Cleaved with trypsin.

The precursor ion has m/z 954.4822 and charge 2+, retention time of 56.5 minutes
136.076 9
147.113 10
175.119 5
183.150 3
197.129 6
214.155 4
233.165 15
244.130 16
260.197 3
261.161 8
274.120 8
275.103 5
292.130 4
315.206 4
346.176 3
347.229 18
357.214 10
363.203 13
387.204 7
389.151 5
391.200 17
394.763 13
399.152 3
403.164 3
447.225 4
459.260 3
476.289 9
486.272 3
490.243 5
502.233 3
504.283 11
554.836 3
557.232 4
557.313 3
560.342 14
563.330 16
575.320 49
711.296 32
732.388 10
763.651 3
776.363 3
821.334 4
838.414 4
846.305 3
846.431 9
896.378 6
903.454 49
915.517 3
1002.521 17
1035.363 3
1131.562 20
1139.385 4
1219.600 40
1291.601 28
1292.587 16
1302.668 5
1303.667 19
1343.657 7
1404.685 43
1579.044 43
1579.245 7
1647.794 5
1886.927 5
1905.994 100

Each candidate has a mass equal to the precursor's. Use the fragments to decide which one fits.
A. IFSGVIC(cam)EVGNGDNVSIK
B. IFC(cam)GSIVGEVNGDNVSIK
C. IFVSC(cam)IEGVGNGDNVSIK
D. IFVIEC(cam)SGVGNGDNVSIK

A

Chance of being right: 99%
Matched peaks:
147.113,y1+
233.165,a2+
244.130,int(SGV)
260.197,y2+
261.161,b2+
274.120,int(FSG-H2O)
292.130,int(FSG)
347.229,y3+
357.214,int(SGVI)
387.204,b4-H2O+
389.151,int(C(cam)EV)
391.200,int(FSGV)
403.164,int(IC(cam)E)
476.289,a5+
486.272,b5-H2O+
502.233,int(VIC(cam)E)
504.283,b5+
560.342,y5+
732.388,y7+
846.431,y8+
903.454,y9+
1002.521,y10+
1131.562,y11+
1291.601,y12+
1404.685,y13+
1647.794,y16+